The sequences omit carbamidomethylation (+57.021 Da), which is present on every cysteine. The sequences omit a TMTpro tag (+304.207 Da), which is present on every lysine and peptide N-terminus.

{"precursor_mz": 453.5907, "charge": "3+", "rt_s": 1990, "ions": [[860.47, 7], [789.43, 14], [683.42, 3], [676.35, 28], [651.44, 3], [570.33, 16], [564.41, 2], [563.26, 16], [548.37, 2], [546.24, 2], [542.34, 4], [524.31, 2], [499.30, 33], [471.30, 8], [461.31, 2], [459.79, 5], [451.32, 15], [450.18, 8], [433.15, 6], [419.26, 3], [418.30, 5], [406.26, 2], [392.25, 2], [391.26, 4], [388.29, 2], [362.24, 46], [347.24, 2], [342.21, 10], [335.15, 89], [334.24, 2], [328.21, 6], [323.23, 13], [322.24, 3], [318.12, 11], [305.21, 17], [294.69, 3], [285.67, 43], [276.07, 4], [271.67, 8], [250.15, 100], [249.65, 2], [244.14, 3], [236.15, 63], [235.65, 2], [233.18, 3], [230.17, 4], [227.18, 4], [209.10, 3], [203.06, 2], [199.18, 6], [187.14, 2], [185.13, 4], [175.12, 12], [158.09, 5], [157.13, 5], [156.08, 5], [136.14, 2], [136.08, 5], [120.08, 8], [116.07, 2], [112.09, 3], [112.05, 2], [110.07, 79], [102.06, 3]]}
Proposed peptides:
#1 GHALLIDCR: very strong
PTMs: only the fixed ones; Molecular formula: C52[13C]7H100N16[15N]2O16S; Calculated monoisotopic mass: 1357.7461 Da; Precursor mass error: +3.1 ppm; Backbone bonds with an ion: 8 of 8; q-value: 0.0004; Protein match: Galactokinase (GALK1, P51570); Position in protein: 196-204; Neutral mass: 1357.750 Da
Marked peaks:
110.07 imm. H
112.09 imm. R-NH3
157.13 internal AL-CO
158.09 y1-NH3
175.12 y1
185.13 internal AL
199.18 internal LL-CO
209.10 internal HA
227.18 internal LL
250.15 b2^2
276.07 internal DC
285.67 b3^2
305.21 whole tag
318.12 y2-NH3
334.24 a1
335.15 y2
342.21 b4^2
362.24 b1
433.15 y3-NH3
450.18 y3
471.30 a2
499.30 b2
542.34 a3
546.24 y4-NH3
563.26 y4
570.33 b3
676.35 y5
683.42 b4
789.43 y6
860.47 y7

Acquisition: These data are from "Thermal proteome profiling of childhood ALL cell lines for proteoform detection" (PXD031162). Sample organism: Homo sapiens. Conditions of this sample: material: cells; health: childhood B cell precursor acute lymphoblastic leukemia; extract: soluble protein after heat treatment; fraction: 55. The proteins were cleaved with trypsin. Mass spectrometer Q Exactive HF, fragmentation HCD.